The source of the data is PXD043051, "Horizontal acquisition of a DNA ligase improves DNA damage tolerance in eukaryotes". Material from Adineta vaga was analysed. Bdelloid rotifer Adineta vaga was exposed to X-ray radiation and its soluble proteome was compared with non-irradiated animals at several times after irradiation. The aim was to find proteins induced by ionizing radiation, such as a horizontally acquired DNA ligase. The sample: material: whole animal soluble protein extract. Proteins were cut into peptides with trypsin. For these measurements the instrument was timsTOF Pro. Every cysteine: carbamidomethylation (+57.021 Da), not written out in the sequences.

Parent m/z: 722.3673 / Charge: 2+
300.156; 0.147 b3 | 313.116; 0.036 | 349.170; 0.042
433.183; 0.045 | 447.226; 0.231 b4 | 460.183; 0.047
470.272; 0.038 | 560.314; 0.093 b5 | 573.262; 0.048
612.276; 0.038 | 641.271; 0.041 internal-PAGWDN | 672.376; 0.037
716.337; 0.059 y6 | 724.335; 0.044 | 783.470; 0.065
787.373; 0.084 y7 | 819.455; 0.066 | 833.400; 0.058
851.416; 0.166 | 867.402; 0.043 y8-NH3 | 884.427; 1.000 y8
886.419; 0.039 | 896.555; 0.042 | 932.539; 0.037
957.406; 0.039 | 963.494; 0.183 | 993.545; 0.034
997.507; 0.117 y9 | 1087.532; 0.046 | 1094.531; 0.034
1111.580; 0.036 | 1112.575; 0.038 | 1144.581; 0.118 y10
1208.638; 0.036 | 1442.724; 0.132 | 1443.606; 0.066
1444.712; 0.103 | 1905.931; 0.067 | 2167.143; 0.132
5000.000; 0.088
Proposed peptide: DAIFIPAGWDNPK - 90%
PTMs: none; Molecular formula: C68H98N16O19; Precursor mass error: +0.4 ppm; Explained intensity: 51%; Bonds covered: 5 of 12; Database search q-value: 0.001; Observed mass: 1442.720 Da; Order not fixed by the main ion series: D1-I3, G8-K13